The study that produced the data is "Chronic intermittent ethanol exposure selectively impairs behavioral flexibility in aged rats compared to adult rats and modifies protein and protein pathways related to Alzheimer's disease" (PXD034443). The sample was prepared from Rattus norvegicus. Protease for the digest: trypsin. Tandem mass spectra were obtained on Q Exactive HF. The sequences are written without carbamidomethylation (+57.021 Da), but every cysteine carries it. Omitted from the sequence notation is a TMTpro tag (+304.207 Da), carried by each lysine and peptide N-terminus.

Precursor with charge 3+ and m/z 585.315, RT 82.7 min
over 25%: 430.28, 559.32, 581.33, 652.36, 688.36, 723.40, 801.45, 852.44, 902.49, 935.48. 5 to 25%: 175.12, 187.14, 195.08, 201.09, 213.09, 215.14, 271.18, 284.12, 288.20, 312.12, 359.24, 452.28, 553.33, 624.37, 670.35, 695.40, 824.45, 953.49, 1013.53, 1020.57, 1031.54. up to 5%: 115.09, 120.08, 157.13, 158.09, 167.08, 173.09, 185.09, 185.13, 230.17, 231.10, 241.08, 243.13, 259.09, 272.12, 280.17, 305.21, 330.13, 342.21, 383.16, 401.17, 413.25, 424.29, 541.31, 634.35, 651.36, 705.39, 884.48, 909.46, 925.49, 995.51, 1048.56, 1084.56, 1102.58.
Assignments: b_3 = 652.36; y_6 = 688.36; b_4 = 723.40; b_2 = 581.33; b_5 = 852.44; y_5 = 559.32; y_7 = 801.45; b_6-H2O = 935.48; y_8 = 902.49; y_4 = 430.28; b_6 = 953.49; y_1 = 175.12; b_1 = 452.28; int TL-CO = 187.14; y_6-H2O = 670.35; y_3 = 359.24; y_9 = 1031.54; int ET-H2O = 213.09; y_2 = 288.20; y_9-H2O = 1013.53; a_3 = 624.37; int EA = 201.09; y_2-NH3 = 271.18; int TL = 215.14; a_4 = 695.40; a_5 = 824.45; a_2 = 553.33; int EEA-H2O = 312.12; int LE = 243.13; y_5-H2O = 541.31; y_1-NH3 = 158.09; int EE = 259.09; cleaved tag = 305.21; y_5^2 = 280.17; int EAA = 272.12; y_8-H2O = 884.48; a_1 = 424.29; int EEA = 330.13; y_3-NH3 = 342.21; b_4-H2O = 705.39; int EAAE = 401.17; b_7-H2O = 1048.56; int ET = 231.10; int EA-CO = 173.09; int EE-H2O = 241.08; y_4-NH3 = 413.25; y_10 = 1102.58; a_6 = 925.49; b_3-H2O = 634.35; int AL-CO = 157.13; Imm-F = 120.08; y_10-H2O = 1084.56; int AL = 185.13
Possible identities:
* FEAAETLEEAALR (confidence 99%)
Modified residues: only the fixed ones
Elemental formula: C71[13C]7H125N17[15N]2O26
Monoisotopic mass: 1752.9219 Da
Share of listed intensity explained: 95%
Cleavages seen: 12 of 12
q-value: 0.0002
Stretches of unproven order: none